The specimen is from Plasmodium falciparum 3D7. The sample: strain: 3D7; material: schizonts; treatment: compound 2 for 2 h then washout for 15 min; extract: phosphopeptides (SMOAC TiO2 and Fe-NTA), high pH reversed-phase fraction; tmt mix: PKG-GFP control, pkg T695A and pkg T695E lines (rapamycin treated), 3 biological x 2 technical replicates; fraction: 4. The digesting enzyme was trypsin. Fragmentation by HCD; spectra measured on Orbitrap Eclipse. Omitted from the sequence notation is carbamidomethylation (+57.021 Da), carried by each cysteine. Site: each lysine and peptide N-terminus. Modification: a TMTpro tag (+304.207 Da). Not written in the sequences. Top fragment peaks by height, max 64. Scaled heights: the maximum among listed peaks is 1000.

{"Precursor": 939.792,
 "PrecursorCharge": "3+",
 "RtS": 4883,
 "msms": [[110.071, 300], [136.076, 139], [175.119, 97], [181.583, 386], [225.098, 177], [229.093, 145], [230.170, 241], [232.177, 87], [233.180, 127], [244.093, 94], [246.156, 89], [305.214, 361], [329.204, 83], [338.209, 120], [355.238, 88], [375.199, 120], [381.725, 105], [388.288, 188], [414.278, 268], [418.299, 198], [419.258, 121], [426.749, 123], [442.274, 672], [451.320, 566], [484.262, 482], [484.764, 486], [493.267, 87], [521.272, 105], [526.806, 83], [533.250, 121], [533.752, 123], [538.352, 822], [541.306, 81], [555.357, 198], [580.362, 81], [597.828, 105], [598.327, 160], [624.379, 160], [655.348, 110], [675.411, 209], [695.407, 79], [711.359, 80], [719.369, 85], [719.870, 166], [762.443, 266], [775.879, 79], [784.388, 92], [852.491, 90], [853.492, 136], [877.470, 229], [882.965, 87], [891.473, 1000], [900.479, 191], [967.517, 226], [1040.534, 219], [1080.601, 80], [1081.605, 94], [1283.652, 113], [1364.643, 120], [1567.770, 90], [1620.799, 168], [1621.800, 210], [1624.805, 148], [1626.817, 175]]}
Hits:
- HIS[+79.9663]LDDINNEEIYDSHSK	almost certain, 99%
PTMs: phosphorylation on S3
Chemical formula: C106[13C]14H188N27[15N]4O44P
Share of listed intensity explained: 57%
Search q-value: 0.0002
Protein match: Uncharacterized protein (PF3D7_1312800, Q8IEJ4)
Protein's organism: Plasmodium falciparum
Stretches of unproven order: S3-D6, I7-I12
Fragment assignments:
538.35 → y2
442.27 → b1
451.32 → y1
484.76 → b6-H3PO4++ iso1
484.26 → b6-H3PO4++
305.21 → whole tag
110.07 → imm(H)
414.28 → a1
762.44 → y4
877.47 → y5
967.52 → b6-H3PO4
1040.53 → y6
675.41 → y3
555.36 → b2
225.10 → int(SH)
624.38 → b3-H3PO4
229.09 → int(NN)
136.08 → imm(Y)
426.75 → b5-H3PO4++
533.75 → b6++ iso1
533.25 → b6++
338.21 → y3++
381.73 → y4++
597.83 → b8-H3PO4++
244.09 → int(NE)
1081.61 → b7-H3PO4 iso1
852.49 → b5-H3PO4
719.37 → b10-H3PO4++
329.20 → y3-H2O++
1080.60 → b7-H3PO4